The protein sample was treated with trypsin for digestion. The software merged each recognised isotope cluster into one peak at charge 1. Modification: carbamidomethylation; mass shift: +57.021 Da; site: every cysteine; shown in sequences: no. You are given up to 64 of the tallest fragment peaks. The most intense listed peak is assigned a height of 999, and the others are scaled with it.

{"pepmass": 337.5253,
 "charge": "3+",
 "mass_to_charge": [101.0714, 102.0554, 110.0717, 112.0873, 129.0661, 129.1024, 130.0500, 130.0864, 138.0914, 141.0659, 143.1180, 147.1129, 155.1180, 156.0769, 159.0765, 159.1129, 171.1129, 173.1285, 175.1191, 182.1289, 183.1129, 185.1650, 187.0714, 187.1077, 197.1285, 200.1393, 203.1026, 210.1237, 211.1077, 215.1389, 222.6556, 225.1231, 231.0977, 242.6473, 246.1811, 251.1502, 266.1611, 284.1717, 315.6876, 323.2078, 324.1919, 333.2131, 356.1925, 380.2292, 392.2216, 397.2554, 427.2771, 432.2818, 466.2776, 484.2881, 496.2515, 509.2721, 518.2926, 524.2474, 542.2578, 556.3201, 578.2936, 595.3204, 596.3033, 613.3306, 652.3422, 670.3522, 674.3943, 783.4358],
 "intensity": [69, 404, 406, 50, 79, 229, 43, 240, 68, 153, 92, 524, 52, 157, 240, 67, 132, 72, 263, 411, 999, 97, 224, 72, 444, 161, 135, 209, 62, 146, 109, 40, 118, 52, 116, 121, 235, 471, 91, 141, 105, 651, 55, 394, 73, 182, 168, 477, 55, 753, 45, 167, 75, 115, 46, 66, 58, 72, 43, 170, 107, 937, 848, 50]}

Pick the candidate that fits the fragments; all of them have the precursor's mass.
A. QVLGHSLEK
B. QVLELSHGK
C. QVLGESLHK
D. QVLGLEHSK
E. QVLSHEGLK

The answer is C.

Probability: 99%
Ions assigned: 101.07 a1, 102.06 E immonium, 110.07 H immonium, 129.10 y1-H2O, 130.09 y1-NH3, 143.12 internal-LG-CO, 147.11 y1, 159.08 internal-GE-CO, 171.11 internal-LG, 187.07 internal-GE, 200.14 a2, 210.12 b2-H2O, 211.11 b2-NH3, 242.65 y4 2+, 251.15 internal-LH, 266.16 y2-H2O, 284.17 y2, 323.21 b3-H2O, 324.19 b3-NH3, 380.23 b4-H2O, 392.22 y7 2+, 397.26 y3, 466.28 y4-H2O, 484.29 y4, 509.27 b5-H2O, 595.32 y5-H2O, 596.30 b6-H2O, 613.33 y5, 652.34 y6-H2O, 670.35 y6, 783.44 y7